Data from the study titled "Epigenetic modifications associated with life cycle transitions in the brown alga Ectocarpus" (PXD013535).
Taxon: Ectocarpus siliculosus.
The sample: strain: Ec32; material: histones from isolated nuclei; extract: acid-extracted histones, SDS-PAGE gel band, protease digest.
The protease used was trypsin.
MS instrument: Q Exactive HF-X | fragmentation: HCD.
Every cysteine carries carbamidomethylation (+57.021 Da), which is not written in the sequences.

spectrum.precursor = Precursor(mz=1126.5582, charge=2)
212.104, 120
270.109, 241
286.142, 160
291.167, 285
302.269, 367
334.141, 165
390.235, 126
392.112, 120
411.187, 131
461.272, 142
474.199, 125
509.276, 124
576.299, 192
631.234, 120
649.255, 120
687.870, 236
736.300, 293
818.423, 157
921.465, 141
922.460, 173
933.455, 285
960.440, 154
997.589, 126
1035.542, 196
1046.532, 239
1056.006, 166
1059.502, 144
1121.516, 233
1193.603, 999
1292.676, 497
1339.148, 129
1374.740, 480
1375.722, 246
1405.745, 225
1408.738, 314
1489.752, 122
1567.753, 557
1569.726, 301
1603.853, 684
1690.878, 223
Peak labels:
- 1193.603: y11
- 1603.853: y15
- 1292.676: y12
- 291.167: y3
- 933.455: y9
- 1046.532: y10
- 1405.745: y13
- 1690.878: y16
- 576.299: y6
- 286.142: b3
- 818.423: y8
- 960.440: b9
- 1059.502: b10
- 461.272: y5
- 390.235: y4
- 1489.752: y14-NH3
- 649.255: b6
- 631.234: b6-H2O
- 392.112: internal-DEM[+15.9949]
First choice: VADEM[+15.9949]SPTLVFIDEIDAVGSK, very high, 99%
Mods: oxidation on M5 | Elemental formula: C98H158N22O36S | Theoretical neutral mass: 2251.0930 Da | Precursor mass error: +3.9 ppm | Matched intensity: 51% | Cleavages seen: 13 of 20 | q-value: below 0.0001 | From protein: AAA+ ATPase domain-containing protein (Esi_0453_0018, D7G1N3) | Residues: 279-299 | Precursor neutral mass: 2251.102 Da | Order taken from the database: V1-D3, E4-M5, P7-T8, E14-I15, G19-K21